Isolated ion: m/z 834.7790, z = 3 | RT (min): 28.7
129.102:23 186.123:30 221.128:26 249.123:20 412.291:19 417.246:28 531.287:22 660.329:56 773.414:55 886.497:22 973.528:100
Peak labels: y4 417.246 | y5 +N 531.287 | y6 +E 660.329 | y7 +L 773.414 | y8 +I 886.497 | y9 +S 973.528 | b2 +GK 186.123 | b4 +II 412.291 | y1-H2O 129.102
Candidate peptides:
1. GKIIGIDLGTTNSC[Carbamidomethyl]VSILENGNVK, highly likely, 90%
Chemical formula: C106H184N30O37S; Theoretical neutral mass: 2501.3159 Da; Backbone bonds with an ion: 8 of 23; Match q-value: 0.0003; Measured neutral mass: 2501.315 Da

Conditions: Experimental condition: material: biological traces on historical clothing; extract: SDS-PAGE single band, trypsin digest. Protein cleavage by trypsin. MS used: Orbitrap Astral.